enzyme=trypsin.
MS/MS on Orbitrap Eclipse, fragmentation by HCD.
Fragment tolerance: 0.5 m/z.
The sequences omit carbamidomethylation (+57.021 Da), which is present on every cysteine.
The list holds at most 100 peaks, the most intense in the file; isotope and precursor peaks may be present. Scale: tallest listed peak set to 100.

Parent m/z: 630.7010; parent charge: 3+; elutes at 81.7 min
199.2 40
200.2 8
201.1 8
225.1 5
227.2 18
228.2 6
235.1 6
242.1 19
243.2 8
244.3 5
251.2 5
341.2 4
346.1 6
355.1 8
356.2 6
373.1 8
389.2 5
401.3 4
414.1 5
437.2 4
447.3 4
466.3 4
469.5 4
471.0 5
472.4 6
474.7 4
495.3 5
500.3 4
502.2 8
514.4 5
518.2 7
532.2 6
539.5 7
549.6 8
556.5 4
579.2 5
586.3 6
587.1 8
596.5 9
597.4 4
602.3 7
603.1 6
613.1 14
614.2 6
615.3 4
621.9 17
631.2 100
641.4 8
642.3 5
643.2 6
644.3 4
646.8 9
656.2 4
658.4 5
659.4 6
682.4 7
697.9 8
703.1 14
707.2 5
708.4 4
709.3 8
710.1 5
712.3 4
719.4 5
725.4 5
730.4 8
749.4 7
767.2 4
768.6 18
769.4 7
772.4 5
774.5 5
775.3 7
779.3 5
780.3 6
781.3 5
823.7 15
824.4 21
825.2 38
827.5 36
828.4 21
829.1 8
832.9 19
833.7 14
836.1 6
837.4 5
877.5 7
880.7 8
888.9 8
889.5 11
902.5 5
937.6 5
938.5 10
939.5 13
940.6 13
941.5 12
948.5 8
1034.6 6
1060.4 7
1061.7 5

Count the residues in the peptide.
Its length is 17 residues.

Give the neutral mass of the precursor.
(m/z − 1.00728) × 3 = 1889.081 Da.

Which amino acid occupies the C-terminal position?
Lysine, written K.

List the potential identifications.
LLQMITIHLPSPVTAQK
Certainty: confident

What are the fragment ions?
346.1 = y3, 447.3 = y4, 730.4 = y7, 827.5 = y8, 471.0 = y9++, 539.5 = y10++, 703.1 = y13++, 768.6 = y14++, 832.9 = y15++, 888.9 = y16++, 227.2 = b2, 355.1 = b3, 682.4 = b6-H2O, 199.2 = a2, 828.4 = y8 isotope

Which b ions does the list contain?
b2 and b3.